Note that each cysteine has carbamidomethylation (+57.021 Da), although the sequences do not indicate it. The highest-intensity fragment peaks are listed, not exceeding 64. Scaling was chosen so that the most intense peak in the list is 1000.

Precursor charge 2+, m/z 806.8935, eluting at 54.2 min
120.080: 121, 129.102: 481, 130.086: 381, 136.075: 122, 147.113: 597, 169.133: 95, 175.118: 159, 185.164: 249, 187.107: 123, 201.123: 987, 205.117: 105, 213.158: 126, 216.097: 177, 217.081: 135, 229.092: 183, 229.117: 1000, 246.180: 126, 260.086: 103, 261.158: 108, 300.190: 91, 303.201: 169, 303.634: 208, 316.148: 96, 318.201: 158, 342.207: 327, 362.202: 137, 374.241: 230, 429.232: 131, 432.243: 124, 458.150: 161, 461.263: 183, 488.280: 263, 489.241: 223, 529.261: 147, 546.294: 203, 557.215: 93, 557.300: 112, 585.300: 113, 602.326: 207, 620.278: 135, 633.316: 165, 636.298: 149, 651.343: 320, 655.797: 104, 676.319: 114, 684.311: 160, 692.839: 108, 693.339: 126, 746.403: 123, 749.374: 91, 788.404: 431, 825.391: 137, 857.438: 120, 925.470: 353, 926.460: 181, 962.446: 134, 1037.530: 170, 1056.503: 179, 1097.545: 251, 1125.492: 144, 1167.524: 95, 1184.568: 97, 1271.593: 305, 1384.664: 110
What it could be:
#1 DLLSQMHHYNAGVK - 99%
Mods: none
Calculated mass: 1611.7828 Da
Error: -6.4 ppm
Matched intensity: 62%
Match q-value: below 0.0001
From protein: Testis-expressed protein 10 (TEX10, Q9NXF1)
Organism: Homo sapiens
Neutral mass: 1611.772 Da
Assignments: 129.102 is y1-H2O | 130.086 is y1-NH3 | 136.075 is Y immonium | 147.113 is y1 | 201.123 is a2 | 216.097 is internal SQ | 229.117 is b2 | 246.180 is y2 | 303.201 is y3 | 342.207 is b3 | 374.241 is y4 | 429.232 is b4 | 488.280 is y5 | 557.300 is b5 | 620.278 is b10^2 | 636.298 is y11^2 | 651.343 is y6 | 655.797 is b11^2 | 684.311 is b12^2 | 692.839 is y12^2 | 693.339 is y12^2+i | 749.374 is y13^2 | 788.404 is y7 | 825.391 is b7 | 925.470 is y8 | 962.446 is b8 | 1056.503 is y9 | 1167.524 is y10-NH3 | 1184.568 is y10 | 1271.593 is y11 | 1384.664 is y12

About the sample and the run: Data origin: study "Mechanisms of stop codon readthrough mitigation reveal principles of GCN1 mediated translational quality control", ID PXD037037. Species listed for the study: Caenorhabditis elegans and Homo sapiens. Protease: trypsin. MS/MS on Q Exactive HF, fragmentation by HCD.